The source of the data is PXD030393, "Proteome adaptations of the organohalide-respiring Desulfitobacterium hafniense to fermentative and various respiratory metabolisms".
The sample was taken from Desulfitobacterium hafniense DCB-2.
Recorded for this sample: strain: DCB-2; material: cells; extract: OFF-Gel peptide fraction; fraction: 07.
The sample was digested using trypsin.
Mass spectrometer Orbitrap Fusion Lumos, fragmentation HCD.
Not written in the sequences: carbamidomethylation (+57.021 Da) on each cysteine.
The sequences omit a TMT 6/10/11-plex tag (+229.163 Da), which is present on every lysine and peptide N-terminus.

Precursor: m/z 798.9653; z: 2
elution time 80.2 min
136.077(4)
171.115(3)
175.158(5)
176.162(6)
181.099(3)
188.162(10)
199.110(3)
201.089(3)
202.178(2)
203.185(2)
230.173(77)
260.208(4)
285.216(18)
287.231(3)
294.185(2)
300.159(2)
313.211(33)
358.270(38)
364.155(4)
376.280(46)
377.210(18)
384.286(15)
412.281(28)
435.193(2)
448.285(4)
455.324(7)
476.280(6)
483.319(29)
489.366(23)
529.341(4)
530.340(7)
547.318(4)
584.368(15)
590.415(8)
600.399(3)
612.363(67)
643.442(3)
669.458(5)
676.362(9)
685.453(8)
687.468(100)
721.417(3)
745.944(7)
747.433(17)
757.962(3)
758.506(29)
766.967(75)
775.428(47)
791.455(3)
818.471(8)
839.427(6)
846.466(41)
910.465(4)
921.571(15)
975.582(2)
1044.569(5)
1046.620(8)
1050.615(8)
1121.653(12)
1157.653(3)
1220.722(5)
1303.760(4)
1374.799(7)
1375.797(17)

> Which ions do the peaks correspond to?
376.280 = y1; 489.366 = y2; 590.415 = y3; 687.468 = y4; 758.506 = y5; 921.571 = y6; 1050.615 = y7; 1121.653 = y8; 1220.722 = y9; 377.210 = b1; 476.280 = b2; 547.318 = b3; 676.362 = b4; 839.427 = b5; 910.465 = b6; 358.270 = y1-H2O; 669.458 = y4-H2O; 412.281 = b2-CH4SO; 483.319 = b3-CH4SO; 612.363 = b4-CH4SO; 775.428 = b5-CH4SO; 846.466 = b6-CH4SO; 1044.569 = b8-CH4SO; 1157.653 = b9-CH4SO; 448.285 = a2; 766.967 = p-CH4SO++; 300.159 = internal VAE; 364.155 = internal AEY; 435.193 = internal AEYA; 136.077 = immonium Y; 230.173 = whole tag

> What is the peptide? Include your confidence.
M(ox)VAEYAPTLK - 99%

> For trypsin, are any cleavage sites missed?
The peptide contains none.

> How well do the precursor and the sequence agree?
m/z (calc) = 798.9572; error = +10.1 ppm.

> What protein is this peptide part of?
Urocanate reductase (Dhaf_3960, B8FSI5), residues 334 to 343.